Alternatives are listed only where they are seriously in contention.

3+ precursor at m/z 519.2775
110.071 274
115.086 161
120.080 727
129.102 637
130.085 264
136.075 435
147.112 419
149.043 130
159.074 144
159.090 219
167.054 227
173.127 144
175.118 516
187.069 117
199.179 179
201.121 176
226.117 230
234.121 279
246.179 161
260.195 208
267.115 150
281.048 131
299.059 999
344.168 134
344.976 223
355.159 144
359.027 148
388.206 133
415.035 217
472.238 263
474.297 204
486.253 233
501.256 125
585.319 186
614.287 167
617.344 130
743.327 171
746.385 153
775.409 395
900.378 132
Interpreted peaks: 147.11 y1; 246.18 y2; 617.34 y5; 746.39 y6; 486.25 y8^2; 472.24 b4; 585.32 b5; 129.10 y1-18; 130.09 y1-17; 226.12 b2-18; 355.16 b3-18
Peptide call: DKEVIPQEIEEVK (prob. 0.99)
Modified residues: none | Molecular formula: C68H114N16O25 | Theoretical neutral mass: 1554.8141 Da | Matched intensity: 28% | Backbone bonds with an ion: 6 of 12 | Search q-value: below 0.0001 | Protein: Dystonin (Dst, Q91ZU6) | Position in protein: 6880-6892 | Protein's organism: Mus musculus | Measured neutral mass: 1554.811 Da | Residues whose order the peaks leave open: D1-V4, P6-Q7, I9-E11

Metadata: Organism(s): Mus musculus. Experimental condition: treatment: proximity labeling with Lamp1 bait. Proteolysis: trypsin. MS2 spectra: HCD, acquired on Q Exactive.